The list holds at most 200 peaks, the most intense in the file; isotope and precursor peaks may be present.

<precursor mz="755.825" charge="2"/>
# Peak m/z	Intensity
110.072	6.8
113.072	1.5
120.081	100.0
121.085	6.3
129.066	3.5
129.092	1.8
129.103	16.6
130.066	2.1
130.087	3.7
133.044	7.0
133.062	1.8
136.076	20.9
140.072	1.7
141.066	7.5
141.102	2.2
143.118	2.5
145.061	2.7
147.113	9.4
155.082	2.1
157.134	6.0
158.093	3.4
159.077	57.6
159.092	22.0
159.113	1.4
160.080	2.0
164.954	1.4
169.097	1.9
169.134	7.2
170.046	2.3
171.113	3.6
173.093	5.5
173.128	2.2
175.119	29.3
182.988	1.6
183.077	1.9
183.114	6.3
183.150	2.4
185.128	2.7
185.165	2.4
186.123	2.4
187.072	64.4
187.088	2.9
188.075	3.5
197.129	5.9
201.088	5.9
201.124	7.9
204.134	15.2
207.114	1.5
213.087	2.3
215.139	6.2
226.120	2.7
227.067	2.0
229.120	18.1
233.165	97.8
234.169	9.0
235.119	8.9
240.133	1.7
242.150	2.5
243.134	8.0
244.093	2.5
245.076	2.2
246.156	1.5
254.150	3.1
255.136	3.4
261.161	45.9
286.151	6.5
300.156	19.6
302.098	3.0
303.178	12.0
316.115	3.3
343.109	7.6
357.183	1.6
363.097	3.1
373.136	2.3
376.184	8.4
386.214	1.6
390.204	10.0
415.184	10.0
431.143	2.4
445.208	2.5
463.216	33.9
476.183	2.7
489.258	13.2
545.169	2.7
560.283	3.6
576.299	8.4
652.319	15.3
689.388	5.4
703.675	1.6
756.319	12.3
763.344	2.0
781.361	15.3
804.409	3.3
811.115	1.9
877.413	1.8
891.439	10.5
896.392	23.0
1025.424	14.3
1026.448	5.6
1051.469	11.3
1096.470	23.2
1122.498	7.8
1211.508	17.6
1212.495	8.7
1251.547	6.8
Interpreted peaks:
* 175.119 = y1
* 303.178 = y2
* 489.258 = y3
* 652.319 = y4
* 781.361 = y5
* 896.392 = y6
* 1025.424 = y7
* 1096.470 = y8
* 1211.508 = y9
* 187.072 = b2
* 300.156 = b3
* 415.184 = b4
* 158.093 = y1-17
* 286.151 = y2-17
* 763.344 = y5-18
* 159.077 = a2
* 316.115 = internal DAE
* 431.143 = internal DAED
* 136.076 = imm(Y)
* 159.092 = imm(W)
* 160.080 = a2+i
* 188.075 = b2+i
First choice: DALDAEDEYWQR
Confidence: 0.99
Alternatives: nothing close
PTMs: none; Theoretical neutral mass: 1509.6372 Da; Share of listed intensity explained: 37%; Bonds covered: 10 of 11; Protein: Amino acid permease/ SLC12A domain-containing protein (SMACR_09625, A0A8S8ZFP5); Location: 540-551; Taxon: Sordaria macrospora

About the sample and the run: This one is from Sordaria macrospora. Cleavage enzyme: trypsin. The experiment used Q Exactive HF as its mass spectrometer. Processing: isotope clusters collapsed and converted to charge 1; other peaks left as measured.